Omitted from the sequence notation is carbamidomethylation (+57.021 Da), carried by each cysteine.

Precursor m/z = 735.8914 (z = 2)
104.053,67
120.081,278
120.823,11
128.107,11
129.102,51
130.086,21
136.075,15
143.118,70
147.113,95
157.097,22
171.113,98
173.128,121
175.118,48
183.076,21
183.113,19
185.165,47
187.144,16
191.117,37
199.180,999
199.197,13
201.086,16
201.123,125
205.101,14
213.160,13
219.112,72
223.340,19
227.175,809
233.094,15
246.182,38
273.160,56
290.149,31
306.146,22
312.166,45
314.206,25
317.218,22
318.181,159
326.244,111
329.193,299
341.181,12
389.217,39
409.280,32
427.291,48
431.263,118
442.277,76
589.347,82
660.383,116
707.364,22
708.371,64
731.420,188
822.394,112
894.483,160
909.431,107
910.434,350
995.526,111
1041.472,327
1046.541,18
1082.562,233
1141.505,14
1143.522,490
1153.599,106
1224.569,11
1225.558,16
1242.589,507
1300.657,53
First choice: VAFASTYAAFIPGR
Conf.: confident
Elemental formula: C70H103N17O18; Precursor error: +1.1 ppm; Cleavages seen: 11 of 13; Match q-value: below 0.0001; Protein match: Transketolase, C-terminal subunit (tktB, A0A060HS98); Location: 77-90; Species: Nitrososphaera viennensis; Measured neutral mass: 1469.768 Da
Fragment assignments: Imm-F = 120.081, Imm-Y = 136.075, a2 = 143.118, b2 = 171.113, y1 = 175.118, int(AFA) = 290.149, int(FAS) = 306.146, y3-NH3 = 312.166, b3 = 318.181, y3 = 329.193, b4 = 389.217, y4 = 442.277, y5 = 589.347, y6 = 660.383, y7 = 731.420, y8 = 894.483, y9 = 995.526, y10 = 1082.562, y11 = 1153.599, y12 = 1300.657

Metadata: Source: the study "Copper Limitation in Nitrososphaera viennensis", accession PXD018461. Source organism: Nitrososphaera viennensis EN76. Sample conditions: strain: EN76; material: cells; treatment: copper limitation (TETA chelator); time: 13 days; extract: TRIzol protein extract. Proteolysis: trypsin. Measured on Q Exactive Plus. Charge deconvolution was applied to those fragments whose charge was readable.